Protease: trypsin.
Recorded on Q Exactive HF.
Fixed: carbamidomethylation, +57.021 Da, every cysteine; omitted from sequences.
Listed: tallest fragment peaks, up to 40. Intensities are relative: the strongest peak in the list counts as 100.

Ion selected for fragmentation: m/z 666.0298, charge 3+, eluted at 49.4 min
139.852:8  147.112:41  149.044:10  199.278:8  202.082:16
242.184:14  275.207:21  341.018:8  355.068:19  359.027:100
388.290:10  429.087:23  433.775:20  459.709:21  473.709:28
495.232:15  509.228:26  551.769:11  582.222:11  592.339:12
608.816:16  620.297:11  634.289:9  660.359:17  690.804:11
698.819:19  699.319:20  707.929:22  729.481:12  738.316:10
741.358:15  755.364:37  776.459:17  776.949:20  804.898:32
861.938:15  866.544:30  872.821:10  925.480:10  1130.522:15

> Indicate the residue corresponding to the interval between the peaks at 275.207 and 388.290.
The spacing of 113.083 matches leucine or isoleucine (L/I), whose residue mass is 113.084.

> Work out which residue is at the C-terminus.
Lysine (K)

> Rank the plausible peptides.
{"SNNEHGVAHAIHELVLKK": 0.99}

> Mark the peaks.
147.112  y1
275.207  y2
388.290  y3
729.481  y6
866.544  y7
433.775  y7(2+)
707.929  y13(2+)
776.459  y14(2+)
202.082  b2
582.222  b5
738.316  b7
473.709  b9(2+)
509.228  b10(2+)
1130.522  b11
698.819  b13(2+)
755.364  b14(2+)
804.898  b15(2+)
925.480  b17(2+)
660.359  precursor-NH3(3+)
242.184  int. LK
699.319  b13(2+) iso1

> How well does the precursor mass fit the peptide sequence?
The m/z should be 666.0289 in theory, so the error is +1.3 ppm.

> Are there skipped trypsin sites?
1, located after K17.

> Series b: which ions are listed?
b2, b5, b7, b9, b10, b11, b13, b14, b15 and b17.